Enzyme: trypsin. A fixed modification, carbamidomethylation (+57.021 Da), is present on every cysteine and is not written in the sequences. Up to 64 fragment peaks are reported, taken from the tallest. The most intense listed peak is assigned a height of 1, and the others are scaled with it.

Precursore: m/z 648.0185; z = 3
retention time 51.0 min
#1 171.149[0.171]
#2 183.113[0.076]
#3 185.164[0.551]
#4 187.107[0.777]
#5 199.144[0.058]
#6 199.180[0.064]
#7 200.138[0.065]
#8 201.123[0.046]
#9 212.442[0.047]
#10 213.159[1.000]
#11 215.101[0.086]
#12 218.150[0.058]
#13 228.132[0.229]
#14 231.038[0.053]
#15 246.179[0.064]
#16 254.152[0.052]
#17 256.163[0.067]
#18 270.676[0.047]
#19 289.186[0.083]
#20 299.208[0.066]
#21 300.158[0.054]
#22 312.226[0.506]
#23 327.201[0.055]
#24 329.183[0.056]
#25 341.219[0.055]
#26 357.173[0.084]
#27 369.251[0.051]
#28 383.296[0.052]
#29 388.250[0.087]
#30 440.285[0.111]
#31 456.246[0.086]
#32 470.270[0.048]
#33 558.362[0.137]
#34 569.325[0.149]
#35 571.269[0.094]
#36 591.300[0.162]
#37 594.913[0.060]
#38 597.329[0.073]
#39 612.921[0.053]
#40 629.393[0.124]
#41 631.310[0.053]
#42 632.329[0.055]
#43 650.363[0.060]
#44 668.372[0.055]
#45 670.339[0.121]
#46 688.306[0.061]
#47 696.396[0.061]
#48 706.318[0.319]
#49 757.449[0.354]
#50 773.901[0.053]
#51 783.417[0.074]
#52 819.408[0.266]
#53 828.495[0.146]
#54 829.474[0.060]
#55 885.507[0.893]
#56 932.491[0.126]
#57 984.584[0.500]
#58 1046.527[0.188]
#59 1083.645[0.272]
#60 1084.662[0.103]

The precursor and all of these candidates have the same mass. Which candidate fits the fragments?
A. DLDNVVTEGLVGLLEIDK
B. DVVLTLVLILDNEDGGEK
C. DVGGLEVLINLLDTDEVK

Answer: C, DVGGLEVLINLLDTDEVK. How many b and y ions match? 0 for A, 1 for B and 10 for C.

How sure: very strong, 99%
Ions assigned:
m/z 246.179: y2
m/z 591.300: y5
m/z 706.318: y6
m/z 819.408: y7
m/z 932.491: y8
m/z 1046.527: y9
m/z 215.101: b2
m/z 571.269: b6
m/z 670.339: b7
m/z 783.417: b8
m/z 688.306: y6-H2O
m/z 187.107: a2
m/z 228.132: internal GGL
m/z 327.201: internal VGGL
m/z 341.219: internal LIN
m/z 357.173: internal GGLE
m/z 440.285: internal VLIN
Looks chimeric with: VIVVGAGAAGLVAAK/2 at m/z 648.41, with b2 213.159, y2 218.150, y3 289.186, b3 312.226, y4 388.250, y6 558.362, y7 629.393, y9 757.449, y11 885.507, y12 984.584, y13 1083.645